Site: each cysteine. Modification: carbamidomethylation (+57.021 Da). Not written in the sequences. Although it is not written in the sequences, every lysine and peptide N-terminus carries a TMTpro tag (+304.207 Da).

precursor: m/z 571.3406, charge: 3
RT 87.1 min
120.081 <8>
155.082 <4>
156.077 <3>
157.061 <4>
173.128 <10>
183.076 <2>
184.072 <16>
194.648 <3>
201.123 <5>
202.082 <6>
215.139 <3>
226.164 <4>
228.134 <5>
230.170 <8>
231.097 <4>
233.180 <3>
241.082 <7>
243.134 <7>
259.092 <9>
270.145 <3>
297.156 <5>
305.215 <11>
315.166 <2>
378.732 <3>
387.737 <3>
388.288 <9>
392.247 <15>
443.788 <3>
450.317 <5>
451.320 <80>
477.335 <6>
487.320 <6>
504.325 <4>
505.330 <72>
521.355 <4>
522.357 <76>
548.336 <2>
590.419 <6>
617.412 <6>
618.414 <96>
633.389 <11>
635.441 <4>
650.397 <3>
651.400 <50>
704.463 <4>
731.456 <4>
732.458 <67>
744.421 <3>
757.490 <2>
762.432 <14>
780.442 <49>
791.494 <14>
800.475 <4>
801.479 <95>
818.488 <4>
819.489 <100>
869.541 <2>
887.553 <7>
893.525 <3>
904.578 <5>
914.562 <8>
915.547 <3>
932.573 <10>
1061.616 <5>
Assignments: 173.13 internal SL-CO | 184.07 internal NS-H2O | 201.12 internal SL | 202.08 internal NS | 215.14 internal LE-CO | 226.16 y1++ | 228.13 internal LN | 231.10 internal EE-CO | 241.08 internal EE-H2O | 243.13 internal LE | 259.09 internal EE | 297.16 internal LNS-H2O | 305.22 cleaved tag | 315.17 internal LNS | 392.25 b1+ | 451.32 y1+ | 477.34 a2+ | 487.32 b2-H2O+ | 505.33 b2+ | 522.36 y2+ | 590.42 a3+ | 618.41 b3+ | 633.39 y3-H2O+ | 651.40 y3+ | 704.46 a4+ | 732.46 b4+ | 762.43 y4-H2O+ | 780.44 y4+ | 791.49 a5+ | 801.48 b5-H2O+ | 819.49 b5+ | 893.53 y5+ | 904.58 a6+ | 914.56 b6-H2O+ | 915.55 b6-NH3+ | 932.57 b6+ | 1061.62 b7+
First choice: SLLNSLEEAK (prob. 99%)
Molecular formula: C63[13C]14H132N14[15N]4O24; Calculated monoisotopic mass: 1711.0013 Da; Mass error: -0.8 ppm; Backbone bonds with an ion: 9 of 9; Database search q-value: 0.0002; Protein: Clusterin (Clu, P05371); Observed mass: 1711.000 Da; Order not shown by the fragments: none

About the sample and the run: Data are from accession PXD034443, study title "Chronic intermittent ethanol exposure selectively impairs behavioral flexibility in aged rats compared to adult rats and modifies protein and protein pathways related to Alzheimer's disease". The sample analysed here came from Rattus norvegicus. Experimental condition: material: hippocampus; time: young adult (8 weeks old at start); tmt mix: ethanol gavage and water gavage rats; fraction: 6. The proteins underwent trypsin digestion. Mass spectrometer used: Q Exactive HF.